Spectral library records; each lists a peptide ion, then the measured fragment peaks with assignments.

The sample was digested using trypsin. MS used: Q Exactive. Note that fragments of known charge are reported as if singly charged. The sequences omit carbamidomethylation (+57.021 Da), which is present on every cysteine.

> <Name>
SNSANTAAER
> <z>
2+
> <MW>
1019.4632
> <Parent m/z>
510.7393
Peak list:
110.071 -- 53 | 115.050 -- 24 | 116.071 -- 5 | 122.071 -- 5 | 127.086 -- 5 | 129.102 -- 29 | 130.086 -- 6 | 131.081 -- 9 = int SA-CO | 136.075 -- 6 | 147.112 -- 8 |
155.081 -- 6 | 156.076 -- 7 | 157.060 -- 41 | 158.092 -- 9 = y1-NH3 | 159.076 -- 6 = int SA | 167.045 -- 16 | 167.093 -- 4 | 174.086 -- 16 = a2 | 175.118 -- 57 = y1 | 178.060 -- 6 |
178.134 -- 4 | 184.071 -- 8 = b2-H2O | 185.055 -- 24 = b2-NH3 | 195.087 -- 37 | 202.081 -- 76 = b2 | 203.102 -- 6 | 216.097 -- 6 = int NT | 223.155 -- 8 | 228.097 -- 6 | 244.092 -- 10 |
251.149 -- 9 | 254.077 -- 12 | 266.160 -- 9 | 271.103 -- 37 = b3-H2O | 272.086 -- 16 = b3-NH3 | 278.124 -- 15 | 287.134 -- 9 = y2-NH3 | 289.113 -- 20 = b3 | 296.135 -- 18 | 297.119 -- 9 |
315.129 -- 28 | 329.155 -- 8 | 342.141 -- 8 = b4-H2O | 347.168 -- 12 | 358.170 -- 8 = y3-NH3 | 375.198 -- 19 = y3 | 391.208 -- 6 | 395.202 -- 13 | 446.234 -- 28 = y4 | 446.694 -- 5 |
493.205 -- 5 | 501.739 -- 5 | 529.274 -- 5 = y5-H2O | 547.280 -- 46 = y5 | 643.310 -- 7 = y6-H2O | 644.299 -- 27 = y6-NH3 | 661.323 -- 100 = y6 | 715.340 -- 5 = y7-NH3 | 732.361 -- 53 = y7 | 801.376 -- 6 = y8-H2O |
802.359 -- 5 = y8-NH3 | 819.391 -- 82 = y8 | 883.449 -- 4 | 944.399 -- 5
Probability correct: 99%

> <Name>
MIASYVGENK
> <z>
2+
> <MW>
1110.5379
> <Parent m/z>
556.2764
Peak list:
101.071 -- 1 | 104.053 -- 20 = imm M | 110.071 -- 4 | 120.081 -- 4 | 124.112 -- 1 | 129.102 -- 12 = y1-H2O | 130.086 -- 3 = y1-NH3 | 131.081 -- 1 = int AS-CO | 136.075 -- 15 = imm Y | 143.118 -- 2 |
147.112 -- 5 = y1 | 157.133 -- 2 = int IA-CO | 159.076 -- 2 = int AS | 169.133 -- 2 | 172.115 -- 40 | 175.118 -- 1 | 185.128 -- 2 = int IA | 187.071 -- 2 = int GE | 189.086 -- 1 | 209.091 -- 1 |
217.136 -- 100 = a2 | 223.107 -- 2 = int SY-CO | 226.117 -- 5 | 235.119 -- 1 | 235.143 -- 3 = int YV-CO | 243.145 -- 1 = y2-H2O | 244.128 -- 4 = y2-NH3 | 244.164 -- 1 | 245.131 -- 16 = b2 | 251.101 -- 2 = int SY |
261.155 -- 14 = y2 | 263.137 -- 2 = int YV | 286.139 -- 1 = int VGE | 301.114 -- 2 = int GEN | 304.129 -- 7 = int ASY-H2O | 316.167 -- 2 = b3 | 322.139 -- 4 = int ASY | 343.162 -- 1 | 372.189 -- 3 = y3-H2O | 390.197 -- 2 = y3 |
393.210 -- 1 | 400.182 -- 1 = int VGEN | 401.167 -- 1 | 412.181 -- 2 | 421.206 -- 1 = int ASYV | 430.190 -- 1 = y4-NH3 | 447.219 -- 21 = y4 | 449.204 -- 1 = int YVGE | 528.288 -- 2 | 546.286 -- 9 = y5 |
709.351 -- 6 = y6 | 796.378 -- 8 = y7 | 849.396 -- 2 | 850.392 -- 2 = y8-NH3 | 867.417 -- 28 = y8 | 980.490 -- 3
Probability correct: 99%

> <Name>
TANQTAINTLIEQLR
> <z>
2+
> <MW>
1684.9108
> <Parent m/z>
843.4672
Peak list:
101.071 -- 6 = imm Q | 110.072 -- 6 | 115.087 -- 8 | 120.081 -- 16 | 129.102 -- 8 | 130.086 -- 5 | 132.076 -- 11 | 136.075 -- 100 | 143.081 -- 15 | 143.117 -- 10 |
145.097 -- 12 = a2 | 147.112 -- 8 | 171.112 -- 17 | 173.092 -- 17 = b2 | 175.119 -- 23 = y1 | 212.103 -- 5 | 226.081 -- 11 | 243.108 -- 21 | 244.092 -- 4 | 249.159 -- 22 |
258.144 -- 5 | 272.122 -- 6 | 277.154 -- 12 | 287.133 -- 9 = b3 | 288.202 -- 11 = y2 | 289.154 -- 12 | 304.160 -- 8 | 309.119 -- 5 | 326.142 -- 7 = int NQT-H2O | 334.176 -- 17 |
344.153 -- 5 = int NQT | 347.192 -- 6 | 380.156 -- 7 | 387.271 -- 11 | 392.181 -- 6 | 397.179 -- 7 = b4-H2O | 398.169 -- 5 = b4-NH3 | 415.192 -- 7 = b4 | 416.260 -- 11 = y3 | 502.296 -- 7 |
531.313 -- 8 | 545.303 -- 21 = y4 | 602.354 -- 7 | 615.381 -- 7 | 658.385 -- 17 = y5 | 715.428 -- 8 | 771.468 -- 12 = y6 | 778.444 -- 13 | 828.507 -- 6 | 872.518 -- 12 = y7 |
879.488 -- 6 | 880.498 -- 7 | 899.543 -- 5 | 986.560 -- 43 = y8 | 1007.540 -- 7 | 1027.611 -- 13 | 1099.642 -- 32 = y9 | 1122.571 -- 5 | 1123.560 -- 5 | 1155.680 -- 5 |
1170.681 -- 30 = y10 | 1237.609 -- 6 | 1238.600 -- 17 | 1271.728 -- 22 = y11
Probability correct: 90%